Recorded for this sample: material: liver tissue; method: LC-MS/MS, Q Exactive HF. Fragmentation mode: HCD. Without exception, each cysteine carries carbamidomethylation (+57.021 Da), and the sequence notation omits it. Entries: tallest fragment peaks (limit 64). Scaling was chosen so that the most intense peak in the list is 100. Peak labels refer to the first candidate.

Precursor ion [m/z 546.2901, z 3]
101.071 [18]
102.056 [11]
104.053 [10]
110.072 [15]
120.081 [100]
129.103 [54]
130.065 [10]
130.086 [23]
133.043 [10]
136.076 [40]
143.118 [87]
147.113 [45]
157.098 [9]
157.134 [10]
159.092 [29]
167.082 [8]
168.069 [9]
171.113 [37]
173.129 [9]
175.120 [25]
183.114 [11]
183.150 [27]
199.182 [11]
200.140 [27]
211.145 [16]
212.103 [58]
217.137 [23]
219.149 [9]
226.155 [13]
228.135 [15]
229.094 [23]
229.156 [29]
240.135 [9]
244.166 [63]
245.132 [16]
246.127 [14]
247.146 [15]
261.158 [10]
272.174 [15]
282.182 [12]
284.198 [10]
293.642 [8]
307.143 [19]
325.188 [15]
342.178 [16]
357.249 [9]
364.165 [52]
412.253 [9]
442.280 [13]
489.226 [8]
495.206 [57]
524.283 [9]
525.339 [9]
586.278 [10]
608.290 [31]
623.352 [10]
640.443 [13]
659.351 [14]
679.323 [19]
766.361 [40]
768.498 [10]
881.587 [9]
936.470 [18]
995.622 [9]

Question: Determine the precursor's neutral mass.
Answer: The expression (m/z − 1.00728) × 3 evaluates to 1635.848 Da.

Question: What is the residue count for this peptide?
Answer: A total of 17 residues.

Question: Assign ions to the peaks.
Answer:
y1: 147.11
y2: 307.14
y3: 364.17
y4: 495.21
y5: 608.29
y6: 679.32
y7: 766.36
y9: 936.47
b2: 171.11
y1-H2O: 129.10
y1-NH3: 130.09
a2: 143.12
int GLG: 228.14
immonium M: 104.05
immonium F: 120.08
immonium C(cam): 133.04

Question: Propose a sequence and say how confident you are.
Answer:
1) AVFGLGGVGLSAIMGCK (99%)

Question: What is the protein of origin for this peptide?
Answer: Alcohol dehydrogenase 1A (ADH1A, P07327), residues 197 to 213.

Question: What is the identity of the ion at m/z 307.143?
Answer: m/z 307.143 is due to y2, that is, the last 2 residues (CK), charge 1+.

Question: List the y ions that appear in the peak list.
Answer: y1, y2, y3, y4, y5, y6, y7 and y9.

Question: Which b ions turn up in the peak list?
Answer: b2.